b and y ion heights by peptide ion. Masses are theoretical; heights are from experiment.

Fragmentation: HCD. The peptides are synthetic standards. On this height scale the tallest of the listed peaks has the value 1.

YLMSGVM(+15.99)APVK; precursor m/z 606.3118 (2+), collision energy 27
147.113 ; intensité 0.03 y1
277.155 ; intensité 0.71 b2
343.234 ; intensité 0.09 y3
402.718 ; intensité 0.02 y8++
408.195 ; intensité 0.04 b3
414.271 ; intensité 0.05 y4
468.238 ; intensité 0.12 y9++
495.227 ; intensité 0.02 b4
524.780 ; intensité 0.02 y10++
561.307 ; intensité 0.10 y5
660.375 ; intensité 0.05 y6
717.396 ; intensité 0.29 y7
804.428 ; intensité 0.67 y8
935.469 ; intensité 1.00 y9
1048.553 ; intensité 0.07 y10

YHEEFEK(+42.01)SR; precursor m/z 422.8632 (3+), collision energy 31
175.119 ; intensité 0.22 y1
216.632 ; intensité 0.06 y3++
262.151 ; intensité 0.70 y2
301.130 ; intensité 0.66 b2
430.172 ; intensité 0.45 b3
432.257 ; intensité 1.00 y3
559.215 ; intensité 0.47 b4
561.299 ; intensité 0.46 y4
706.283 ; intensité 0.13 b5
708.367 ; intensité 0.04 y5
835.326 ; intensité 0.04 b6

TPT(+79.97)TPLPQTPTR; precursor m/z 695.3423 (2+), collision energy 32
175.119 ; intensité 0.10 y1
199.108 ; intensité 0.15 b2
350.193 ; intensité 0.08 y6++
373.219 ; intensité 0.08 y3
380.122 ; intensité 0.05 b3
455.261 ; intensité 0.15 y8++
474.267 ; intensité 0.05 y4
481.169 ; intensité 0.10 b4
505.785 ; intensité 0.06 y9++
644.818 ; intensité 0.05 y11++
691.306 ; intensité 0.05 b6
699.378 ; intensité 0.66 y6
812.462 ; intensité 0.11 y7
909.515 ; intensité 1.00 y8
1010.563 ; intensité 0.16 y9

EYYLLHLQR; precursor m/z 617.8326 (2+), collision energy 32
175.119 ; intensité 0.33 y1
277.164 ; intensité 0.15 y4++
293.113 ; intensité 0.46 b2
303.178 ; intensité 0.15 y2
333.706 ; intensité 0.11 y5++
390.248 ; intensité 0.12 y6++
416.262 ; intensité 0.28 y3
456.177 ; intensité 0.27 b3
471.780 ; intensité 0.29 y7++
553.320 ; intensité 1.00 y4
569.261 ; intensité 0.07 b4
666.405 ; intensité 0.80 y5
682.345 ; intensité 0.01 b5
779.489 ; intensité 0.52 y6
819.404 ; intensité 0.03 b6
932.488 ; intensité 0.02 b7
942.552 ; intensité 0.48 y7
1105.615 ; intensité 0.02 y8

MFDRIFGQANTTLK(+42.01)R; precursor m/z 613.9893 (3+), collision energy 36
175.119 ; intensité 0.57 y1
279.116 ; intensité 0.06 b2
345.224 ; intensité 0.28 y2
458.309 ; intensité 0.61 y3
550.244 ; intensité 0.44 b4
559.356 ; intensité 1.00 y4
660.404 ; intensité 0.88 y5
663.328 ; intensité 0.27 b5
723.912 ; intensité 0.06 y12++
774.447 ; intensité 0.94 y6
781.426 ; intensité 0.38 y13++
810.397 ; intensité 0.32 b6
845.484 ; intensité 0.57 y7
854.960 ; intensité 0.48 y14++
867.418 ; intensité 0.62 b7
995.477 ; intensité 0.59 b8
1030.564 ; intensité 0.12 y9
1066.514 ; intensité 0.22 b9
1180.557 ; intensité 0.13 b10

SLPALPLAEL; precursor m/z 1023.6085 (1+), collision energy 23
369.213 ; intensité 0.08 b4
482.297 ; intensité 0.22 b5
542.318 ; intensité 1.00 y5
579.350 ; intensité 0.03 b6
655.403 ; intensité 0.10 y6
692.434 ; intensité 0.08 b7
763.471 ; intensité 0.19 b8
823.492 ; intensité 0.47 y8
892.514 ; intensité 0.18 b9

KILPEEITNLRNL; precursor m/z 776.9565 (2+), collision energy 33
242.186 ; intensité 0.07 b2
355.270 ; intensité 0.30 b3
402.246 ; intensité 0.04 y3
515.330 ; intensité 0.03 y4
599.825 ; intensité 0.23 y10++
629.373 ; intensité 0.04 y5
656.367 ; intensité 0.11 y11++
710.408 ; intensité 0.01 b6
730.421 ; intensité 0.15 y6
843.505 ; intensité 0.13 y7
972.547 ; intensité 0.14 y8
1101.590 ; intensité 0.09 y9
1198.643 ; intensité 1.00 y10
1311.727 ; intensité 0.18 y11
1424.811 ; intensité 0.04 y12

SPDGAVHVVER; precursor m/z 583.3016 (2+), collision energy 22
175.119 ; intensité 0.22 y1
185.092 ; intensité 0.13 b2
300.119 ; intensité 0.22 b3
304.162 ; intensité 0.14 y2
357.140 ; intensité 0.10 b4
403.230 ; intensité 0.29 y3
405.235 ; intensité 0.04 y7++
428.178 ; intensité 0.39 b5
433.746 ; intensité 0.91 y8++
491.259 ; intensité 0.94 y9++
502.298 ; intensité 0.25 y4
527.246 ; intensité 0.52 b6
539.786 ; intensité 0.59 y10++
639.357 ; intensité 1.00 y5
664.305 ; intensité 0.19 b7
738.426 ; intensité 0.47 y6
763.373 ; intensité 0.36 b8
809.463 ; intensité 0.14 y7
862.442 ; intensité 0.08 b9
866.484 ; intensité 0.35 y8
981.511 ; intensité 0.31 y9
991.484 ; intensité 0.15 b10

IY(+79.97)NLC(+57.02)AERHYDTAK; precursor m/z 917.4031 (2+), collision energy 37
147.113 ; intensité 0.23 y1
218.150 ; intensité 0.20 y2
319.198 ; intensité 0.32 y3
357.121 ; intensité 0.59 b2
434.225 ; intensité 0.20 y4
471.164 ; intensité 1.00 b3
550.733 ; intensité 0.02 b8++
584.248 ; intensité 0.20 b4
597.288 ; intensité 0.14 y5
619.263 ; intensité 0.08 b9++
625.783 ; intensité 0.04 y10++
682.325 ; intensité 0.04 y11++
700.794 ; intensité 0.05 b10++
734.347 ; intensité 0.12 y6
739.346 ; intensité 0.09 y12++
758.308 ; intensité 0.23 b11++
808.832 ; intensité 0.05 b12++
815.316 ; intensité 0.01 b6
844.350 ; intensité 0.02 b13++
860.861 ; intensité 0.05 y13++
890.448 ; intensité 0.14 y7
1019.490 ; intensité 0.09 y8
1090.528 ; intensité 0.20 y9
1100.459 ; intensité 0.13 b8
1237.518 ; intensité 0.07 b9
1250.558 ; intensité 0.27 y10
1363.642 ; intensité 0.11 y11
1400.582 ; intensité 0.02 b10
1477.685 ; intensité 0.09 y12
1515.609 ; intensité 0.08 b11

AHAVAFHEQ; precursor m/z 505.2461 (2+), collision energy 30
147.076 ; intensité 0.53 y1
209.103 ; intensité 1.00 b2
276.119 ; intensité 0.05 y2
280.140 ; intensité 0.31 b3
367.690 ; intensité 0.26 b7++
379.209 ; intensité 0.12 b4
413.178 ; intensité 0.23 y3
432.212 ; intensité 0.31 b8++
450.246 ; intensité 0.08 b5
469.728 ; intensité 0.28 y8++
560.246 ; intensité 0.05 y4
597.314 ; intensité 0.17 b6
631.283 ; intensité 0.07 y5
730.352 ; intensité 0.10 y6
734.373 ; intensité 0.05 b7
801.389 ; intensité 0.30 y7

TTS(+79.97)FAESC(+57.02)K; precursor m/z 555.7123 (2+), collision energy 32
147.113 ; intensité 0.14 y1
203.103 ; intensité 0.43 b2
297.631 ; intensité 0.02 y5++
307.143 ; intensité 0.24 y2
370.101 ; intensité 0.05 b3
371.165 ; intensité 0.06 y6++
394.175 ; intensité 0.57 y3
523.218 ; intensité 0.53 y4
594.255 ; intensité 1.00 y5
741.324 ; intensité 0.45 y6
908.322 ; intensité 0.37 y7
1009.370 ; intensité 0.02 y8

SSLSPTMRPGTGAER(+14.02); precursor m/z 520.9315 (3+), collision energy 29
175.071 ; intensité 0.06 b2
189.135 ; intensité 0.03 y1
288.155 ; intensité 0.04 b3
375.187 ; intensité 0.05 b4
494.753 ; intensité 0.02 y9++
545.277 ; intensité 0.08 y10++
593.803 ; intensité 1.00 y11++
637.320 ; intensité 0.66 y12++
693.862 ; intensité 0.27 y13++
701.358 ; intensité 0.04 y7
737.378 ; intensité 0.03 y14++

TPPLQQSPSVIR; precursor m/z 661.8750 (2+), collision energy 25
175.119 ; intensité 0.08 y1
199.108 ; intensité 0.38 b2
288.203 ; intensité 0.06 y2
296.160 ; intensité 0.06 b3
409.245 ; intensité 0.10 b4
457.756 ; intensité 0.02 y8++
514.298 ; intensité 0.05 y9++
537.303 ; intensité 0.11 b5
562.825 ; intensité 0.78 y10++
571.356 ; intensité 0.16 y5
611.351 ; intensité 1.00 y11++
658.388 ; intensité 0.23 y6
665.362 ; intensité 0.09 b6
752.394 ; intensité 0.06 b7
786.447 ; intensité 0.26 y7
914.505 ; intensité 0.21 y8
1027.589 ; intensité 0.08 y9
1124.642 ; intensité 0.78 y10